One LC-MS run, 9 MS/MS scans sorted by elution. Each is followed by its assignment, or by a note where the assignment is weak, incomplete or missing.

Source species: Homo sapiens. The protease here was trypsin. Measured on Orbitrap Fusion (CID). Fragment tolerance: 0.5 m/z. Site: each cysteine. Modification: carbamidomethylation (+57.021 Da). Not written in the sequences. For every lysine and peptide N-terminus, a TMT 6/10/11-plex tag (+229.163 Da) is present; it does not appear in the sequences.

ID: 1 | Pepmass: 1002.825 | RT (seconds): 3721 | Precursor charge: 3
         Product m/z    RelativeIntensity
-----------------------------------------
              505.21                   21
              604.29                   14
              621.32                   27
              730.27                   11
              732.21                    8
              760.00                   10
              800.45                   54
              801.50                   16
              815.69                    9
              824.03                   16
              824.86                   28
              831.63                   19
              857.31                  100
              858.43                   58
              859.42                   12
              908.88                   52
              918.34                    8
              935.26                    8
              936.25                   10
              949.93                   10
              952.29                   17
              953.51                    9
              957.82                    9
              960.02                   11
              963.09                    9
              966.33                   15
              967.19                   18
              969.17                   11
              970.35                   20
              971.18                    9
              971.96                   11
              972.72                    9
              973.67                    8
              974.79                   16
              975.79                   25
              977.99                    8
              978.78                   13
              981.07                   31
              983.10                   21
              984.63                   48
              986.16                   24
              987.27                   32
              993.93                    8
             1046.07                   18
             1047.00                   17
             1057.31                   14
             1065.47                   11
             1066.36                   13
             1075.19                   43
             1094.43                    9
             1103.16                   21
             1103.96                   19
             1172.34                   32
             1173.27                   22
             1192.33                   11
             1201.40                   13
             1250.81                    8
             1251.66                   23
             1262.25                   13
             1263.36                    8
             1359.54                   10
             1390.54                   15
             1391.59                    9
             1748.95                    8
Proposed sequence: DSPSNTSQSEQQESVDAEGPVVEK at M+1
Assignment confidence: 0.95
Monoisotopic mass: 3004.4515 Da
Explained intensity: 45%
From protein: Chromodomain-helicase-DNA-binding protein 7 (CHD7, Q9P2D1)
Species: Homo sapiens
Residues whose order the peaks leave open: D1-N5, T6-S7, Q8-E10, E13-V15, P20-V21, E23-K24
Assigned peaks: y2 +EK (505.21), y3 +V (604.29), y5 +PV (800.45), y6 +G (857.31), y7 +E (986.16), y8 +A (1057.31), y9 +D (1172.34), b5 (730.27), b7 +TS (918.34), b10 +QSE (1262.25), b11 +Q (1390.54), b12^2 +Q (760.00), b16^2 (974.79), b18^2 +AE (1075.19), b19^2 +G (1103.16), b21^2 +PV (1201.40), b22^2 +V (1250.81), b19-H2O^2 (1094.43), b21-H2O^2 (1192.33), y5 isotope (801.50), y6 isotope (858.43), y9 isotope (1173.27), b10 isotope (1263.36), b11 isotope (1391.59)

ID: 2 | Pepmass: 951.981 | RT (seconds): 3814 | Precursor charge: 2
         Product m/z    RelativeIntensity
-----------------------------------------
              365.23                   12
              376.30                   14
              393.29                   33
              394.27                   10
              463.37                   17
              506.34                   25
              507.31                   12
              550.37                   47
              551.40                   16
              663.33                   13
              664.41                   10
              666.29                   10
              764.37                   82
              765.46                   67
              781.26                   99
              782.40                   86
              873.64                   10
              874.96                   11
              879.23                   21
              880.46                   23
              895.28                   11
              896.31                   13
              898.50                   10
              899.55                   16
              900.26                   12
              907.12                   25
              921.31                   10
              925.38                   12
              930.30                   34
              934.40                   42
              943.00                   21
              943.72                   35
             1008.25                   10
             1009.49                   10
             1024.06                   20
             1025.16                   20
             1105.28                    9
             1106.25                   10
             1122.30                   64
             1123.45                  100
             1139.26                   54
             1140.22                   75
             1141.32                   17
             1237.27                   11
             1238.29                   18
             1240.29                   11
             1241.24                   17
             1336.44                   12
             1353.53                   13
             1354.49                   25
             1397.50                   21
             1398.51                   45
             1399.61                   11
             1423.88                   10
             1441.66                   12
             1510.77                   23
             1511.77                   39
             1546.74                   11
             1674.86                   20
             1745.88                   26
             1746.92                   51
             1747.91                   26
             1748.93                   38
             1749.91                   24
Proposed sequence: YICDN(+0.98)QDTISSK
Assignment confidence: 0.70
Alternatives: YICDNQ(+0.98)DTISSK, 0.25
From protein: Albumin (ALB, P02769)
Species: Bos taurus
Assigned peaks for the first candidate: y1 +K (376.30), y2 +S (463.37), y3 +S (550.37), y4 +I (663.33), y5 +T (764.37), y8 +N(+0.98)QD (1122.30), y10 +CD (1397.50), y11 +I (1510.77), b1 +Y (393.29), b2 +I (506.34), b3 +C (666.29), b4 +D (781.26), b5 +N(+0.98) (896.31), b7 +QD (1139.26), b9 +TI (1353.53), b9-NH3 (1336.44), a1 (365.23), b5-NH3 or y6 (879.23), precursor-H2O^2 (943.00), b1 isotope (394.27), y3 isotope (551.40)

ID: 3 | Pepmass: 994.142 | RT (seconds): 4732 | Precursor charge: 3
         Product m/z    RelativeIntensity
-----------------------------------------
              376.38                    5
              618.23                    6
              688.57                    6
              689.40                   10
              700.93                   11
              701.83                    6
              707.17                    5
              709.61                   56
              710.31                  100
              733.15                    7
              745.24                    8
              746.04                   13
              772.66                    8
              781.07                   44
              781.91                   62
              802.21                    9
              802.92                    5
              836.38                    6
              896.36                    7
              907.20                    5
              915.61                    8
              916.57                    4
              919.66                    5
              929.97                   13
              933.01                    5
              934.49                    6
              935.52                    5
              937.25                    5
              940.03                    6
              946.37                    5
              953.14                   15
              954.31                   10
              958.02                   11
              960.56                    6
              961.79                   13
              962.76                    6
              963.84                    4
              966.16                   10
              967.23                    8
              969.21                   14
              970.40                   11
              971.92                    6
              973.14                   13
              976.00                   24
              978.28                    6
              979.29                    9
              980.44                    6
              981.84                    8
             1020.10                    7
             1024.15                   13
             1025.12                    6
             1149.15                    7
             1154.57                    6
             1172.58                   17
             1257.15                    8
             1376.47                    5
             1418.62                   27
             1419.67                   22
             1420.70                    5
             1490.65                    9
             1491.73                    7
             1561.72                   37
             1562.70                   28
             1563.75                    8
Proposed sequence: AECSEDVENLNAPPAEAGYDQNK at M+1
Assignment confidence: 0.99
Monoisotopic mass: 2978.3969 Da
Explained intensity: 47%
From protein: Zinc finger homeobox protein 4 (ZFHX4, Q86UP3)
Species: Homo sapiens
Residues whose order the peaks leave open: A1-L10, P13-E16, Q21-N22
Assigned peaks: y1 +K (376.38), y3 +QN (618.23), y4 +D (733.15), y5 +Y (896.36), y6 +G (953.14), y11 (1418.62), y11^2 (710.31), y12^2 +A (745.24), y13^2 +N (802.21), b10 (1376.47), b11 +N (1490.65), b11^2 (746.04), b12 +A (1561.72), b12^2 (781.07), b16^2 (978.28), y11-H2O^2 (700.93), b20-H2O^2 (1172.58), y6 isotope (954.31), y11 isotope (1419.67), b11 isotope (1491.73), b12 isotope (1562.70)

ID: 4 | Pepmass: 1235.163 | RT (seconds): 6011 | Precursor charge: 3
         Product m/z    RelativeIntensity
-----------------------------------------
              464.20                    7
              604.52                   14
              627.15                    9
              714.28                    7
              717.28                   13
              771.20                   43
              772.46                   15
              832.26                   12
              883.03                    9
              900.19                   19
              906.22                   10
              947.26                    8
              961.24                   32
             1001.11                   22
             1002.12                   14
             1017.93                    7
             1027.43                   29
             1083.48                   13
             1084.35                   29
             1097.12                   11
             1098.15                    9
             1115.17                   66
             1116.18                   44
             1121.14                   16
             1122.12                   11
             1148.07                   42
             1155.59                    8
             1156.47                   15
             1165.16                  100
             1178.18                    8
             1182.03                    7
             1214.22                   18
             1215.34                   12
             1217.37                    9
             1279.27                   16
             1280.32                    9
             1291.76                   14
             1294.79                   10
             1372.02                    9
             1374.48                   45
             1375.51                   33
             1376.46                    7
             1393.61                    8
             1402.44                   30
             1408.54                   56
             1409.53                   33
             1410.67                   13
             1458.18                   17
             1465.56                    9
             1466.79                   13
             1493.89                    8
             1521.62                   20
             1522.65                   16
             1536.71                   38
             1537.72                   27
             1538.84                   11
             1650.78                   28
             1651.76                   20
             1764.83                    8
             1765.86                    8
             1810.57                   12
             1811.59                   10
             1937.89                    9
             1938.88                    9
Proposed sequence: CVDIDECGTEGANCGADQFCVNTEGSYECR at M+1
Assignment confidence: 0.95
Monoisotopic mass: 3701.4636 Da
Explained intensity: 85%
From protein: Protein disulfide isomerase CRELD1 (CRELD1, Q96HD1)
Species: Homo sapiens
Residues whose order the peaks leave open: C1-I4, G15-D17, E28-R30
Assigned peaks: y3 +ECR (464.20), y4 +Y (627.15), y5 +S (714.28), y6 +G (771.20), y7 +E (900.19), y8 +T (1001.11), y9 +N (1115.17), y10 +V (1214.22), y11 +C (1374.48), y12 +F (1521.62), y16^2 (947.26), y18^2 +NC (1084.35), y20^2 +GA (1148.07), y23^2 +GTE (1291.76), y24^2 +C (1372.02), y26^2 +DE (1493.89), b4 (717.28), b5 +D (832.26), b6 +E (961.24), b7 +C (1121.14), b8 +G (1178.18), b9 +T (1279.27), b10 +E (1408.54), b11 +G (1465.56), b12 +A (1536.71), b13 +N (1650.78), b14 +C (1810.57), b17^2 +GAD (1027.43), b19^2 +QF (1165.16), b21^2 +CV (1294.79), b23^2 +NT (1402.44), b24^2 +E (1466.79), y17-H2O^2 (1017.93), b19-H2O^2 (1155.59), y14^2 or y7-NH3 (883.03), b29^2 or y14 (1764.83), y8 isotope (1002.12), y9 isotope (1116.18), b7 isotope (1122.12), y10 isotope (1215.34), b9 isotope (1280.32), y11 isotope (1375.51), b10 isotope (1409.53), y12 isotope (1522.65), b12 isotope (1537.72), b13 isotope (1651.76), b14 isotope (1811.59)

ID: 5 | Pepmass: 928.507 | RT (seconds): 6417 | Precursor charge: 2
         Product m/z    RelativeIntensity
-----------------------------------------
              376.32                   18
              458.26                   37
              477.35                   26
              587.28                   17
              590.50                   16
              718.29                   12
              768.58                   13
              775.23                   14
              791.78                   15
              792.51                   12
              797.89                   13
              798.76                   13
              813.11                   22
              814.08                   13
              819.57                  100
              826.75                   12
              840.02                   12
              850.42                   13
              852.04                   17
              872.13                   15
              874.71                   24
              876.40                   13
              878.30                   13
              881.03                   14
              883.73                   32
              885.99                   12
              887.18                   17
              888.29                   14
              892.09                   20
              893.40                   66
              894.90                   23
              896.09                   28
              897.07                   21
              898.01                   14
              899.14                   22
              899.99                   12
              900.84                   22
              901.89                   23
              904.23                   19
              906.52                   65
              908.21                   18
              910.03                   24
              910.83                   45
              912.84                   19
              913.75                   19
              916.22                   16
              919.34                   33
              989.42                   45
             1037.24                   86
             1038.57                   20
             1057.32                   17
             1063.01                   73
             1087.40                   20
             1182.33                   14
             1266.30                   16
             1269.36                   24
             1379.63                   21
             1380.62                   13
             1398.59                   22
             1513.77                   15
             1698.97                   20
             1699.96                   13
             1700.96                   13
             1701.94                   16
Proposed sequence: LN(+0.98)ESTFDTQITK
Assignment confidence: 0.99
Monoisotopic mass: 1854.9981 Da
Explained intensity: 29%
From protein: DNA-dependent protein kinase catalytic subunit (PRKDC, P78527)
Species: Homo sapiens
Residues whose order the peaks leave open: S4-T5, F6-D7
Assigned peaks: y1 +K (376.32), y2 +T (477.35), y3 +I (590.50), y4 +Q (718.29), y5 +T (819.57), y10 (1398.59), y11 +N(+0.98) (1513.77), b2 +LN(+0.98) (458.26), b3 +E (587.28), b5 +ST (775.23), b7 +FD (1037.24), b10 +TQI (1379.63), precursor-H2O^2 (919.34), b10 isotope (1380.62)

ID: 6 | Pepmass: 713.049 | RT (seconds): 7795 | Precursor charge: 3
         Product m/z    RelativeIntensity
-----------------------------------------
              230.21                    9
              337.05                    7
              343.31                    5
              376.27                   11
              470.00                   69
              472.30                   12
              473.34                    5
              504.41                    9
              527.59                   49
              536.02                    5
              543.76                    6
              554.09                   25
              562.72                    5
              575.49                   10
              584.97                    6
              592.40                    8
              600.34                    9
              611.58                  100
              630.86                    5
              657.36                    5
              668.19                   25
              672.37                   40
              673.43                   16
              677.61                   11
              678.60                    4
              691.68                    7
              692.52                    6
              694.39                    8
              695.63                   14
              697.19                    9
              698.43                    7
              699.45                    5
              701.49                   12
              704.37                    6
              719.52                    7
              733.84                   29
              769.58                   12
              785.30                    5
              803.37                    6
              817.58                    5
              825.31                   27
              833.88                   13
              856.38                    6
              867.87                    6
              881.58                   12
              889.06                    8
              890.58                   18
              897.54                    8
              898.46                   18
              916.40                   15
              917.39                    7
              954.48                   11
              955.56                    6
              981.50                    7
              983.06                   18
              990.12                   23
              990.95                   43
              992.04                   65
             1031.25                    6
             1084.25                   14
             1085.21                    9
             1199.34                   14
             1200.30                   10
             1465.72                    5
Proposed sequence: no confident match

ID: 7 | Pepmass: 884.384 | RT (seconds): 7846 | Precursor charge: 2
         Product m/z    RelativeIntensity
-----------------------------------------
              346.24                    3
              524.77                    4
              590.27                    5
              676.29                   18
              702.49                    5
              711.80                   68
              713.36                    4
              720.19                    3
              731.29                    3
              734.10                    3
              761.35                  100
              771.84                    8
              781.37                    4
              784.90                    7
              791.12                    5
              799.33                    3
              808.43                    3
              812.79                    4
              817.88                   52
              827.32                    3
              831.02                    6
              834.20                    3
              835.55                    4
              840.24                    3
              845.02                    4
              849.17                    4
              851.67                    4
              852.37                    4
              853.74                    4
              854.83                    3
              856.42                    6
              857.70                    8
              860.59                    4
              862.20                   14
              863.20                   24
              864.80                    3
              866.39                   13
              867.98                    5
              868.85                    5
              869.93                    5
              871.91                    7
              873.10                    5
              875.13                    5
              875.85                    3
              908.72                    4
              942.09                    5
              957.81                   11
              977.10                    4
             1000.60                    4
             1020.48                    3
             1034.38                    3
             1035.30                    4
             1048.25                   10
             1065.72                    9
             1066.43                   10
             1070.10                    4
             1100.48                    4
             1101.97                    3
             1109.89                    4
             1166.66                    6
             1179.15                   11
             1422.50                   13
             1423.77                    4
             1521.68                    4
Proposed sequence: DAEDAMDAMDGAVLD
Assignment confidence: 0.90
Monoisotopic mass: 1766.7542 Da
Explained intensity: 13%
From protein: Serine/arginine-rich splicing factor 2 (SRSF2, Q01130)
Species: Homo sapiens
Residues whose order the peaks leave open: D1-A5, D10-A12, L14-D15
Assigned peaks: y3 +VLD (346.24), y7 (720.19), y8 +A (791.12), b5 (731.29), b6 +M (862.20), b7 +D (977.10), b8 +A (1048.25), b9 +M (1179.15), b12 +DGA (1422.50), b13 +V (1521.68), b5-H2O (713.36), a6 (834.20)

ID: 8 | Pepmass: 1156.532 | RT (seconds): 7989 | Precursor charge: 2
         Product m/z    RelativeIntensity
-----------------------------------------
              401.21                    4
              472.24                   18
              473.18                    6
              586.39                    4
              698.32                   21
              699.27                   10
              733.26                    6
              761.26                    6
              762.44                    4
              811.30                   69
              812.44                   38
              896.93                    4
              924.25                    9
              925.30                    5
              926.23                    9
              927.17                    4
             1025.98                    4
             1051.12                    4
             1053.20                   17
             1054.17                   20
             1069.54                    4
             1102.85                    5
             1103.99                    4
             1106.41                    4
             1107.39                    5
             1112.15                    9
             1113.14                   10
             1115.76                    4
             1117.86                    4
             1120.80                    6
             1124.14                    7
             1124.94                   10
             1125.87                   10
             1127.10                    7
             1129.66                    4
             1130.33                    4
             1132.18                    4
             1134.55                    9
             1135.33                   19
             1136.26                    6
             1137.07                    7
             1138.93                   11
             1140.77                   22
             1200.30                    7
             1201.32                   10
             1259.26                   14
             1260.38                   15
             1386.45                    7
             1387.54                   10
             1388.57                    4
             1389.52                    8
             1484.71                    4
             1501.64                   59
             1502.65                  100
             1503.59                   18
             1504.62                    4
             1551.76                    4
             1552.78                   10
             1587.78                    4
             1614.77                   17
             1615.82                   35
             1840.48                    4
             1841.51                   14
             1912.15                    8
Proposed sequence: ED(-18.01)GTFYEFGEDIPEAPER
Assignment confidence: 0.45
Alternatives: EDGT(-18.01)FYEFGEDIPEAPER, 0.25; E(-18.01)DGTFYEFGEDIPEAPER, 0.15; none of these, 0.15
From protein: Asparagine--tRNA ligase, cytoplasmic (NARS1, O43776)
Species: Homo sapiens
Assigned peaks for the first candidate: y3 +PER (401.21), y4 +A (472.24), y6 +PE (698.32), y7 +I (811.30), y8 +D (926.23), y13 (1551.76), b5 (761.26), b6 +Y (924.25), b7 +E (1053.20), b10 +FGE (1386.45), b11 +D (1501.64), b12 +I (1614.77), a4 (586.39), a5 (733.26), y4 isotope (473.18), y6 isotope (699.27), b5 isotope (762.44), y7 isotope (812.44), b6 isotope (925.30), y8 isotope (927.17)

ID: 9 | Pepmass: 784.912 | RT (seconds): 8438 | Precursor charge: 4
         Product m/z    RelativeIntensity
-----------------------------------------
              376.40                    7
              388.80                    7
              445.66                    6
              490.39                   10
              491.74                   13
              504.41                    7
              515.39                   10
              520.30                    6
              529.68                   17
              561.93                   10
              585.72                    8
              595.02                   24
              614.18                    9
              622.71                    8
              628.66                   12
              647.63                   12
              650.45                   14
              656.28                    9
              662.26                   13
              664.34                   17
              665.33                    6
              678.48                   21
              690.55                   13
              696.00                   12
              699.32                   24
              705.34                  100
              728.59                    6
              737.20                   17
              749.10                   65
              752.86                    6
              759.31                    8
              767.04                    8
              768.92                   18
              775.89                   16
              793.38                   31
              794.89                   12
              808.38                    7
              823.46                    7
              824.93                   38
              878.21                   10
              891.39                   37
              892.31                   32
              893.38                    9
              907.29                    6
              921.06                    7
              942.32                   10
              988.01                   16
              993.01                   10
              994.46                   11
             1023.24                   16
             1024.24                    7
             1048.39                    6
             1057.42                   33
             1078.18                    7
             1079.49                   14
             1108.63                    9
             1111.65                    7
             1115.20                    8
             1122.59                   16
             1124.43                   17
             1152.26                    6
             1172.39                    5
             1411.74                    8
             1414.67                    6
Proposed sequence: RCTELPEKLPVTTEMVECSLER at M+1
Assignment confidence: 0.99
Monoisotopic mass: 3134.6180 Da
Explained intensity: 58%
From protein: Polyunsaturated fatty acid 5-lipoxygenase (ALOX5, P09917)
Species: Homo sapiens
Residues whose order the peaks leave open: R1-E4, P6-K8, P10-V11, L20-E21
Assigned peaks: y4 (504.41), y5 +C (664.34), y6 +E (793.38), y8 +MV (1023.24), y13^2 (775.89), y17^2 (1124.43), b4^2 (388.80), b8^2 (737.20), b11^2 +LPV (891.39), b11^3 (595.02), b12^2 +T (942.32), b12^3 (628.66), b13^2 +T (993.01), b13^3 (662.26), b14^2 +E (1057.42), b14^3 (705.34), b15^2 +M (1122.59), b15^3 (749.10), b17^3 +VE (824.93), b18^3 +C (878.21), b19^3 +S (907.29), b21^3 +LE (988.01), y13-H2O^2 (767.04), y14-H2O^2 (823.46), b4-NH3 (759.31), y5 isotope (665.33), y8 isotope (1024.24)